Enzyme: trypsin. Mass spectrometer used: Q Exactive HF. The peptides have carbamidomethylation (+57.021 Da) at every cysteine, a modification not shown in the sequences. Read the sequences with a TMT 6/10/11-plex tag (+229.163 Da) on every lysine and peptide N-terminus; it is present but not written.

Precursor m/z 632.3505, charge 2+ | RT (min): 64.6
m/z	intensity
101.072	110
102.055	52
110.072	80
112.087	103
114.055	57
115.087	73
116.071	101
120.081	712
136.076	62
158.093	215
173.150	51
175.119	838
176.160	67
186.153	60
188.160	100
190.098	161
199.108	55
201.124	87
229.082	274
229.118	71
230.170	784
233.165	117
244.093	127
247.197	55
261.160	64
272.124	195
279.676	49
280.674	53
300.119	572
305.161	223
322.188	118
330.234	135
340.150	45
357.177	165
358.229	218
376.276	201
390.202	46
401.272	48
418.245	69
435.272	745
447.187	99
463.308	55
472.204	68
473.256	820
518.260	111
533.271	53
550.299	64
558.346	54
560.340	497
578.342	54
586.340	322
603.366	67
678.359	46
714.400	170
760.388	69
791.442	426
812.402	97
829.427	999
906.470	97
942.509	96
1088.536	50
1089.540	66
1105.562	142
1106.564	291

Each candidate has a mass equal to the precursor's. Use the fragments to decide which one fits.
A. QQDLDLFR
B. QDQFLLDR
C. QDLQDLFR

C fits best. b and y ions matched to peaks: 9 for A, 5 for B and 13 for C.

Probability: 0.99
Labelled peaks: 101.072: immonium Q, 112.087: immonium R-NH3, 120.081: immonium F, 158.093: y1-NH3, 175.119: y1, 201.124: int. DL-CO, 229.118: int. DL, 230.170: whole tag, 233.165: int. LF-CO, 244.093: int. QD, 261.160: int. LF, 305.161: y2-NH3, 322.188: y2, 330.234: a1, 357.177: int. DLQ, 358.229: b1, 418.245: y3-NH3, 435.272: y3, 472.204: int. DLQD, 473.256: b2, 533.271: y4-NH3, 550.299: y4, 558.346: a3, 586.340: b3, 678.359: y5, 714.400: b4, 791.442: y6, 812.402: b5-NH3, 829.427: b5, 906.470: y7, 942.509: b6